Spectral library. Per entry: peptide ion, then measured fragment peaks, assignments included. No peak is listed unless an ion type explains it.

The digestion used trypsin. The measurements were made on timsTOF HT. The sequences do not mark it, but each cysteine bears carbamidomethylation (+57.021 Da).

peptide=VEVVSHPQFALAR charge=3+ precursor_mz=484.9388
423.237 6 internal VVSH
470.264 8 y8^2
563.308 10 y10^2
577.343 7 y5
603.836 10 y11-18^2
612.841 10 y11^2
668.367 7 y12-18^2
802.456 100 y7
1026.561 10 y9
1224.700 13 y11
1353.724 27 y12
How sure: 99%

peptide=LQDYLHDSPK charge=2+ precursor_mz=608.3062
331.204 9 y3
357.173 10 b3
446.224 7 y4
529.241 9 internal DYLH
542.761 14 y9-18^2
543.251 37 y9-17^2
551.761 12 y9^2
583.289 25 y5
678.359 9 y6-18
696.375 27 y6
859.431 26 y7
885.420 7 b7
974.455 100 y8
1084.484 18 y9-18
1102.516 10 y9
How sure: 99%

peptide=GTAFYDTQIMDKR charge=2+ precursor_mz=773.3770
303.215 1 y2
418.240 2 y3
426.168 1 internal FYD
512.252 2 a5
540.249 2 b5
549.286 2 y4
585.286 5 y9^2
658.816 4 y10^2
662.360 2 y5
694.336 3 y11^2
764.860 2 prec-17^2
891.473 5 y7
1006.499 8 y8
1169.561 4 y9
1316.640 4 y10
1545.740 100 prec
How sure: 99%

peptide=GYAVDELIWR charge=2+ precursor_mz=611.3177
292.131 22 b3
361.197 13 y2
391.200 5 b4
474.284 30 y3
587.365 26 y4
635.269 8 b6
716.408 38 y5
730.342 10 b7-18
831.440 100 y6
930.506 68 y7
1001.540 15 y8
How sure: 99%